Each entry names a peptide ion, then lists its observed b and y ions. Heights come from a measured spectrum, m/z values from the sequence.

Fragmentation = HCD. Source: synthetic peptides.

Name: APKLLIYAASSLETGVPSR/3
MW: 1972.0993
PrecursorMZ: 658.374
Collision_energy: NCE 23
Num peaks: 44
169.097 1 b2
175.119 3 y1
180.106 2 y3²⁺
262.151 2 y2
297.192 1 b3
308.674 3 y6²⁺
359.204 100 y3
373.196 3 y7²⁺
400.257 2 b7²⁺
410.276 2 b4
429.738 5 y8²⁺
435.776 14 b8²⁺
458.272 21 y4
471.295 19 b9²⁺
473.254 3 y9²⁺
514.811 10 b10²⁺
515.294 79 y5
516.770 4 y10²⁺
523.360 7 b5
552.288 3 y11²⁺
558.327 8 b11²⁺
614.869 9 b12²⁺
616.341 86 y6
636.444 19 b6
669.338 3 y13²⁺
679.390 29 b13²⁺
729.914 24 b14²⁺
745.384 97 y7
758.424 9 b15²⁺
799.508 15 b7
807.959 18 b16²⁺
856.485 1 b17²⁺
858.468 25 y8
870.545 14 b8
941.582 13 b9
945.500 18 y9
1028.614 8 b10
1032.532 15 y10
1103.569 5 y11
1115.646 9 b11
1174.606 1 y12
1228.730 3 b12
1357.773 3 b13
1515.842 1 b15

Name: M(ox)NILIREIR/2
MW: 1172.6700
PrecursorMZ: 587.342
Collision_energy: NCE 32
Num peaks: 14
175.119 100 y1
262.086 29 b2
288.203 74 y2
375.170 23 b3
400.261 6 y6²⁺
417.246 5 y3
456.803 9 y7²⁺
488.254 6 b4
513.825 13 y8²⁺
573.347 4 y4
601.338 9 b5
686.431 6 y5
799.515 5 y6
886.482 25 b7

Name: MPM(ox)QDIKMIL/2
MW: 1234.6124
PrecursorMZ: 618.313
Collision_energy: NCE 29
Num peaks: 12
132.102 33 y1
245.186 54 y2
430.704 22 b7²⁺
496.224 49 b8²⁺
552.793 100 y9²⁺
617.405 15 y5
619.221 15 b5
732.305 42 b6
860.400 45 b7
991.441 41 b8
1007.526 51 y8
1104.579 44 y9

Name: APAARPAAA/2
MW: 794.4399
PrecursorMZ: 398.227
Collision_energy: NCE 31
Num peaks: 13
161.092 3 y2
169.097 17 b2
240.134 3 b3
282.666 11 b6²⁺
318.185 14 b7²⁺
329.182 6 y4
362.709 41 y8²⁺
485.283 6 y5
556.320 36 y6
564.325 3 b6
627.357 100 y7
635.362 6 b7
724.410 16 y8

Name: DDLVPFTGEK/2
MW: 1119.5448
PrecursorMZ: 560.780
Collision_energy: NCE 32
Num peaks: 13
147.113 1 y1
231.061 15 b2
276.155 1 y2
333.177 5 y3
339.676 6 y6²⁺
344.145 43 b3
389.211 1 y7²⁺
434.225 10 y4
443.214 3 b4
581.293 4 y5
678.346 100 y6
777.414 14 y7
890.498 3 y8

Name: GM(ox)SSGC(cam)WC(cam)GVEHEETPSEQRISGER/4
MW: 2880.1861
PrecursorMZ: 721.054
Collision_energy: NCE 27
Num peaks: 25
175.119 2 y1
205.064 26 b2
292.096 9 b3
379.128 2 b4
423.233 8 y7²⁺
552.264 5 y14³⁺
579.797 4 y10²⁺
595.278 3 y15³⁺
628.301 2 y16³⁺
630.321 5 y11²⁺
647.308 9 y17³⁺
694.842 6 y12²⁺
700.652 15 y18³⁺
759.363 8 y13²⁺
762.678 24 y19³⁺
816.022 17 y20³⁺
827.893 10 y14²⁺
835.029 50 y21³⁺
864.040 36 y22³⁺
892.414 9 y15²⁺
893.050 100 y23³⁺
941.948 2 y16²⁺
970.459 11 y17²⁺
1050.474 7 y18²⁺
1143.514 3 y19²⁺

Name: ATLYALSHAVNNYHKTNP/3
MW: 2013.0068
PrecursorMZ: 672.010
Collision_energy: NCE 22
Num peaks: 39
116.071 39 y1
173.092 21 b2
230.114 3 y2
286.176 10 b3
298.661 5 y5²⁺
331.161 4 y3
380.193 4 y6²⁺
429.229 3 b8²⁺
437.214 3 y7²⁺
449.239 12 b4
459.256 5 y4
464.748 5 b9²⁺
494.236 8 y8²⁺
520.277 8 b5
543.770 3 y9²⁺
571.304 8 b11²⁺
579.289 9 y10²⁺
596.315 21 y5
628.325 23 b12²⁺
633.361 5 b6
647.818 22 y11²⁺
691.334 47 y12²⁺
709.857 5 b13²⁺
747.876 43 y13²⁺
759.378 5 y6
778.386 4 b14²⁺
783.395 82 y14²⁺
842.434 7 b15²⁺
857.452 6 b8
864.926 100 y15²⁺
873.421 5 y7
892.958 6 b16²⁺
921.468 49 y16²⁺
928.489 9 b9
949.979 67 b17²⁺
987.464 8 y8
1027.557 6 b10
1141.600 4 b11
1255.643 4 b12

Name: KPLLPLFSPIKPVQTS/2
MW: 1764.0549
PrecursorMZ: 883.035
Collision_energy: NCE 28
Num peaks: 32
106.050 2 y1
207.098 2 y2
226.155 14 b2
335.156 11 y3
339.239 28 b3
434.225 1 y4
452.323 100 b4
497.310 1 b9²⁺
531.277 46 y5
549.376 2 b5
552.308 1 y10²⁺
617.900 1 b11²⁺
657.377 2 y12²⁺
659.372 16 y6
662.460 8 b6
666.426 6 b12²⁺
713.919 2 y13²⁺
715.960 9 b13²⁺
779.990 17 b14²⁺
809.528 15 b7
818.987 7 y15²⁺
830.513 17 b15²⁺
869.509 13 y8
896.560 20 b8
956.541 10 y9
993.613 1 b9
1103.609 5 y10
1106.697 15 b10
1234.792 23 b11
1313.746 44 y12
1426.830 2 y13
1430.913 2 b13

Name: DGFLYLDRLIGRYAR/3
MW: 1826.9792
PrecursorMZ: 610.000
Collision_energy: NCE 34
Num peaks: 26
173.056 12 b2
175.119 41 y1
246.156 3 y2
283.164 2 y4²⁺
311.675 6 y5²⁺
320.124 100 b3
368.217 3 y6²⁺
409.219 10 y3
424.759 15 y7²⁺
433.208 18 b4
502.809 99 y8²⁺
560.323 11 y9²⁺
596.271 6 b5
616.865 24 y10²⁺
622.342 6 y5
698.396 58 y11²⁺
709.356 3 b6
710.391 9 b12²⁺
735.426 2 y6
754.938 41 y12²⁺
824.383 2 b7
827.441 5 b14²⁺
828.473 7 y13²⁺
856.983 3 y14²⁺
980.484 2 b8
1093.568 2 b9

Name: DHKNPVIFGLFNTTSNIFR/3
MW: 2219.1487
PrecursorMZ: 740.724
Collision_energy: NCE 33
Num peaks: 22
175.119 35 y1
253.093 43 b2
322.187 9 y2
346.180 9 b6²⁺
381.188 8 b3
495.231 21 b4
504.767 25 b9²⁺
549.314 10 y4
561.309 18 b10²⁺
636.346 35 y5
691.352 19 b6
737.394 60 y6
804.436 21 b7
814.943 15 y14²⁺
838.442 50 y7
952.485 100 y8
1008.526 26 b9
1099.553 58 y9
1121.610 20 b10
1212.637 11 y10
1269.659 25 y11
1416.727 8 y12

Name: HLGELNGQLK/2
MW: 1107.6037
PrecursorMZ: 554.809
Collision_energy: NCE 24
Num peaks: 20
147.113 8 y1
251.150 79 b2
260.197 6 y2
308.172 2 b3
361.185 1 b7²⁺
425.214 1 b8²⁺
437.214 5 b4
445.277 2 y4
481.756 1 b9²⁺
486.280 4 y9²⁺
550.298 4 b5
559.320 4 y5
664.341 2 b6
672.404 6 y6
721.363 1 b7
801.446 4 y7
849.421 11 b8
858.468 100 y8
962.505 8 b9
971.552 28 y9

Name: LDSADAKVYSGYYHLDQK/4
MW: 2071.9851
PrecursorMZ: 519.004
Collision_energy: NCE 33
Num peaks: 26
147.113 86 y1
229.118 68 b2
275.171 100 y2
320.674 23 y5²⁺
390.198 24 y3
402.206 19 y6²⁺
503.282 35 y4
512.248 19 y8²⁺
524.600 31 y13³⁺
555.764 43 y9²⁺
586.621 26 y15³⁺
615.632 59 y16³⁺
637.296 44 y10²⁺
640.341 88 y5
653.974 74 y17³⁺
686.830 36 y11²⁺
750.878 45 y12²⁺
785.862 58 b14²⁺
786.396 48 y13²⁺
803.405 26 y6
843.910 59 y14²⁺
879.428 19 y15²⁺
1023.489 27 y8
1110.521 35 y9
1273.585 26 y10
1372.653 18 y11

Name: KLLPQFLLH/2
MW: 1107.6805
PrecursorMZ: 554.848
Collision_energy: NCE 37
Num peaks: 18
156.077 100 y1
242.186 12 b2
269.161 30 y2
290.694 1 b5²⁺
355.270 29 b3
364.229 1 b6²⁺
377.716 18 y6²⁺
382.245 13 y3
434.258 2 y7²⁺
529.313 17 y4
580.382 5 b5
657.372 5 y5
727.450 7 b6
754.425 51 y6
840.534 7 b7
867.509 13 y7
953.618 3 b8
980.593 4 y8

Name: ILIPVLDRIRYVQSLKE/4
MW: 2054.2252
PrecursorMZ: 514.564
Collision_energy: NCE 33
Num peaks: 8
148.060 21 y1
227.175 41 b2
276.155 26 y2
572.665 78 y14³⁺
610.360 100 y15³⁺
648.054 65 y16³⁺
834.004 28 b14²⁺
858.494 29 y14²⁺